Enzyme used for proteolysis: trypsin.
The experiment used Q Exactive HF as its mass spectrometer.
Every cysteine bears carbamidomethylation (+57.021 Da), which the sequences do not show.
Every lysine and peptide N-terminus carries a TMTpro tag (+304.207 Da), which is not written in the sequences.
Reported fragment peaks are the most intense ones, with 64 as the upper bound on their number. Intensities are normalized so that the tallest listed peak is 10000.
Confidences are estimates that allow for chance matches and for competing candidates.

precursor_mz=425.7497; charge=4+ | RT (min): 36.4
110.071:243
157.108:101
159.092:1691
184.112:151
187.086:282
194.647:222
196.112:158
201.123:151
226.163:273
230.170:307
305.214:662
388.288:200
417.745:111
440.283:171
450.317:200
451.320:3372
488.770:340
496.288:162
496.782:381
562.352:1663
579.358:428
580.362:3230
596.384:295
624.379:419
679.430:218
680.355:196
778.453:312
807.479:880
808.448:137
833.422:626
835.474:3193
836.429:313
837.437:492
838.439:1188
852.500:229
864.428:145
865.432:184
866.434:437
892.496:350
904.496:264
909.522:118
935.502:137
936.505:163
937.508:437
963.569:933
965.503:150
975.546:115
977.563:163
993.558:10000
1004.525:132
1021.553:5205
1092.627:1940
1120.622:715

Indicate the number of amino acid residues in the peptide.
Residues: 9.

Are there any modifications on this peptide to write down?
The answer is no.

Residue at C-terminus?
K, lysine.

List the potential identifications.
RYPGGWVEK (near certain, 99%)

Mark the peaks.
[(993.558, "a(6)"), (1021.553, "b(6)"), (451.320, "y(1)"), (580.362, "y(2)"), (835.474, "b(5)"), (1092.627, "a(7)"), (159.092, "imm(W)"), (562.352, "y(2)-H2O"), (807.479, "a(5)"), (1120.622, "b(7)"), (305.214, "cleaved tag"), (624.379, "b(2)"), (778.453, "b(4)"), (596.384, "a(2)"), (226.163, "y(1)++"), (679.430, "y(3)"), (1004.525, "b(6)-NH3")]

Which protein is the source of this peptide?
Sodium/potassium-transporting ATPase subunit alpha-2 (Atp1a2, P06686), residues 1008 to 1016 (not unique: other genes encoding it, 1).

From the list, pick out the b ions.
b2, b4, b5, b6 and b7.

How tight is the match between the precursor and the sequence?
-0.3 ppm, based on a calculated m/z of 425.7498.